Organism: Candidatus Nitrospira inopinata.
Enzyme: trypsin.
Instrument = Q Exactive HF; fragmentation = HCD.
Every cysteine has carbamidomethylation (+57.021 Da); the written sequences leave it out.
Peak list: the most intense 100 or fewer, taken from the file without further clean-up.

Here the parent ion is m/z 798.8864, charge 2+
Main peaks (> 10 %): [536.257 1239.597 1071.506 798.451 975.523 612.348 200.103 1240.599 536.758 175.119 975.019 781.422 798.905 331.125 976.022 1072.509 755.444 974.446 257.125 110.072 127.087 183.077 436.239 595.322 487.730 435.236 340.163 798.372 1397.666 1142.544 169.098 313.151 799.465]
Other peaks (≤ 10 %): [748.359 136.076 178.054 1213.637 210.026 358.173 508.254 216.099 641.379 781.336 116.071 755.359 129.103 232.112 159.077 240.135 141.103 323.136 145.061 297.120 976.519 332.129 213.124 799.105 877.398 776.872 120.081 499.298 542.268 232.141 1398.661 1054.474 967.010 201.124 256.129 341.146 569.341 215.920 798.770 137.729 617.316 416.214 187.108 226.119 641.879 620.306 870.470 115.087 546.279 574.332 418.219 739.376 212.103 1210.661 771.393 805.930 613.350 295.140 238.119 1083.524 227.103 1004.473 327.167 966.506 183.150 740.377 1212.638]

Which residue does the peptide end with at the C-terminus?
Arginine, i.e. R.

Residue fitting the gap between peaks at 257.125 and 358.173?
gap=101.048; residue=threonine (T); residue mass=101.048

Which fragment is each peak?
175.119: y1, 232.141: y2, 418.219: y3, 546.279: y4, 617.316: y5, 748.359: y6, 877.398: y7, 974.446: y8, 487.730: y8^2, 1071.506: y9, 536.257: y9^2, 1142.544: y10, 1239.597: y11, 620.306: y11^2, 1397.666: y13, 200.103: b2, 257.125: b3, 358.173: b4, 1054.474: y9-NH3, 183.077: b2-NH3, 340.163: b4-H2O, 341.146: b4-NH3, 508.254: b6-H2O, 141.103: int PA-CO, 159.077: int GT, 169.098: int PA, 227.103: int PE, 238.119: int GTP-H2O, 256.129: int GTP, 327.167: int GTPA, 332.129: int EMA, 536.758: y9^2 isotope, 1072.509: y9 isotope, 1240.599: y11 isotope, 1398.661: y13 isotope

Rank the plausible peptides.
* AQGTPAPPEMAQWGR (prob. 99%)

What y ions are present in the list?
y1, y2, y3, y4, y5, y6, y7, y8, y9, y10, y11 and y13.

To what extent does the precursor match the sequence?
The theoretical m/z is 798.8830, which gives an error of +4.2 ppm.

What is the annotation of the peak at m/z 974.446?
m/z 974.446 is due to y8, that is, the last 8 residues (PEMAQWGR), charge 1+.

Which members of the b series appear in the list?
b2, b3 and b4.